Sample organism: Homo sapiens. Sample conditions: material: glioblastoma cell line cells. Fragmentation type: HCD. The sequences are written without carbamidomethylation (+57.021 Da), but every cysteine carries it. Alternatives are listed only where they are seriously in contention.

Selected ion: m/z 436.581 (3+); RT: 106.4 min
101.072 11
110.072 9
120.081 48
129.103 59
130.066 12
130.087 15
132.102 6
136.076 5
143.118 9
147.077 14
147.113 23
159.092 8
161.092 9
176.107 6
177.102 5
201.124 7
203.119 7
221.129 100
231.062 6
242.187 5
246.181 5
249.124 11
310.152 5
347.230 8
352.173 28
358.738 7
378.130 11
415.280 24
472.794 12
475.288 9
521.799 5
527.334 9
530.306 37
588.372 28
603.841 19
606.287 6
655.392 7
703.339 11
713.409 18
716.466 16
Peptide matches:
#1 TFDDLKIQTVK | 0.99
Chemical formula: C59H98N14O19 | Order not fixed by the main ion series: none
Assigned peaks:
mz,ion
147.113,y1
246.181,y2
347.230,y3
475.288,y4
588.372,y5
716.466,y6
358.738,y6^2
415.280,y7^2
472.794,y8^2
530.306,y9^2
603.841,y10^2
249.124,b2
129.103,y1-H2O
130.087,y1-NH3
352.173,b6-NH3^2
221.129,a2
201.124,internal TV
231.062,internal DD
242.187,internal LK
378.130,internal FDD
101.072,immonium Q
120.081,immonium F